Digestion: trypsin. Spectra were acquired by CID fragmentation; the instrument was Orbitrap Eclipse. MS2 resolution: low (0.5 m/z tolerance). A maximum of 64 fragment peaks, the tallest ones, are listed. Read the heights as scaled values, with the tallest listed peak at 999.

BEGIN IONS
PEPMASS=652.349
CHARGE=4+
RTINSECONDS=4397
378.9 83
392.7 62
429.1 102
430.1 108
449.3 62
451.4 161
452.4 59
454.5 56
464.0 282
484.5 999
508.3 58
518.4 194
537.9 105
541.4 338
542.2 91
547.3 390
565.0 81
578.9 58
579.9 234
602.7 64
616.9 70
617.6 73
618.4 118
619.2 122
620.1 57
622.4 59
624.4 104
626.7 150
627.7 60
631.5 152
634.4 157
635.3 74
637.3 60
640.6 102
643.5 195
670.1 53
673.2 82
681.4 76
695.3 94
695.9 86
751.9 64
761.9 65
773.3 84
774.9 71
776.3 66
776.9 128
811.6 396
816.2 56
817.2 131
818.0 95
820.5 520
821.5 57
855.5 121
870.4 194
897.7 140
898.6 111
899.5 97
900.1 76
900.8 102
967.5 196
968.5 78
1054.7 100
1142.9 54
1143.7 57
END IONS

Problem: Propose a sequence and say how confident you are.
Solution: [+304.2071]-LNDHLANVAHYSPPATNLQAR
Confidence: 0.99
Not ruled out: none close

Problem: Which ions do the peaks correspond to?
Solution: 392.7 is b4++ | 449.3 is b5++ | 484.5 is y9++ | 547.3 is y15+++ or b12+++ | 579.9 is b13+++ | 695.3 is b10++ | 773.3 is y7 | 776.9 is b11++ | 811.6 is b20+++ or b12-H2O++ | 855.5 is y16++ | 870.4 is y8 | 897.7 is b5 | 967.5 is y9 | 1054.7 is y10

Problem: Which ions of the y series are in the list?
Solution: y7, y8, y9, y10 and y16.

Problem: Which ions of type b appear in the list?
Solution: b4, b5, b10, b11 and b13.